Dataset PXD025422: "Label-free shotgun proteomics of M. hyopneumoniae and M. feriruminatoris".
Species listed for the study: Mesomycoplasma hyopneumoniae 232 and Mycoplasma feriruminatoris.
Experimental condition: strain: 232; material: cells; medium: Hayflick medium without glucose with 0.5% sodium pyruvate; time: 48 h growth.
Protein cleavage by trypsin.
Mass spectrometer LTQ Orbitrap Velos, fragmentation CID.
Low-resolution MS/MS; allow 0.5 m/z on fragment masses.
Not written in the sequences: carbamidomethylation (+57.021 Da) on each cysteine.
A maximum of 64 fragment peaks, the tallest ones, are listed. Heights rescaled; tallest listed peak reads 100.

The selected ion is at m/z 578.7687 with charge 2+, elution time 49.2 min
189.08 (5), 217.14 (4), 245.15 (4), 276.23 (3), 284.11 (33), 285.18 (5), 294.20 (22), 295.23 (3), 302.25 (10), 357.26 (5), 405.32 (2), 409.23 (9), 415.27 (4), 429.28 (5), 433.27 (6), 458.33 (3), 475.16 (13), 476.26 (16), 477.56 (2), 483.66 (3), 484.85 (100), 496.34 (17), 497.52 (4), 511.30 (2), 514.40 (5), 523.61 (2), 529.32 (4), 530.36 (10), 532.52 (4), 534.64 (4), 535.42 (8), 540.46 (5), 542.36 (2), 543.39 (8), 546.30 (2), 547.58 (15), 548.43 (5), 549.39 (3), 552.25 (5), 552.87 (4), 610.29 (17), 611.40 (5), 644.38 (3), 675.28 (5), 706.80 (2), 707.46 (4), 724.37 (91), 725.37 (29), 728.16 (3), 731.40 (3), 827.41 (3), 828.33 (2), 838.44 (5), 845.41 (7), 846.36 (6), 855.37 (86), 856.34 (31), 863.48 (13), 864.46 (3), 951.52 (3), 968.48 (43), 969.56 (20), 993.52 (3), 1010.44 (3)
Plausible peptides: {"STLMNNSDFK": 0.99}
Formula: C48H77N13O18S; Bond coverage: 8 of 9; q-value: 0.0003; Source protein: Large ribosomal subunit protein bL35 (rpmI, Q601E5); Protein's organism: Mesomycoplasma hyopneumoniae; Measured neutral mass: 1155.523 Da; Residues the ladder does not order: S1-T2
Interpreted peaks:
b2+ 189.08
y2-H2O+ 276.23
b3-H2O+ 284.11
y2+ 294.20
b3+ 302.25
a4+ 405.32
y3+ 409.23
b4-H2O+ 415.27
b4+ 433.27
y8++ 484.85
y4+ 496.34
y4+ M+1 497.52
b5-H2O+ 529.32
b5-NH3+ 530.36
y5+ 610.29
y5+ M+1 611.40
b6-NH3+ 644.38
y6+ 724.37
y6+ M+1 725.37
b7-NH3+ 731.40
y7-NH3+ 838.44
b8-H2O+ 845.41
y7+ 855.37
y7+ M+1 856.34
b8+ 863.48
b8+ M+1 864.46
y8-NH3+ 951.52
y8+ 968.48
y8+ M+1 969.56
b9-NH3+ 993.52
b9+ 1010.44